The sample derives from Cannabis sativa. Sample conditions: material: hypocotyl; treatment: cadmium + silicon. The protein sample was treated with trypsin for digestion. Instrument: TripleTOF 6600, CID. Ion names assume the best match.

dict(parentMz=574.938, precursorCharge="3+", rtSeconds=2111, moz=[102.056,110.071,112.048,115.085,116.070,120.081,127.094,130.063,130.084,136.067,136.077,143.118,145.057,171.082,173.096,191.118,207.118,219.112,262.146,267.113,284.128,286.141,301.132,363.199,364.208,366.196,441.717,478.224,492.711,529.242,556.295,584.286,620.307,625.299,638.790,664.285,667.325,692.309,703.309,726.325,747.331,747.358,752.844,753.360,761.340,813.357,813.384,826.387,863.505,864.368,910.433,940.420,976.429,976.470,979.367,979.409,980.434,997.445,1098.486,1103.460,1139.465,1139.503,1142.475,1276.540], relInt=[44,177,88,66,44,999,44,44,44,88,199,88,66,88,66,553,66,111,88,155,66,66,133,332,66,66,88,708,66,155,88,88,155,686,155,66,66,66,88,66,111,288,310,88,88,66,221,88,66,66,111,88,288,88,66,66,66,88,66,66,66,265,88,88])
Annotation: immonium F 120.081; y(4) 478.224; y(5) 625.299; a(2) 191.118; y(3) 363.199; y(12)²⁺ 752.844; b(6) 747.358; y(8) 976.429; y(9) 1139.503; y(7) 813.384; immonium Y 136.077; immonium H 110.071; int VEHY 529.242; y(10)²⁺ 638.790; int HY 301.132; b(2) 219.112; a(5) 556.295; b(5) 584.286; y(11)²⁺ 703.309; y(13)²⁺ 826.387; b(8) 997.445; y(10) 1276.540; y(3)-H2O²⁺ 173.096; b(9) 1098.486; immonium E 102.056
Candidates, best first:
- AFVEHYYSTFDTSR | near certain
Modified residues: none
Calculated mass: 1721.7686 Da
Explained intensity: 68%
Cleavages seen: 11 of 13
Measured neutral mass: 1721.792 Da
Order not fixed by the main ion series: T12-R14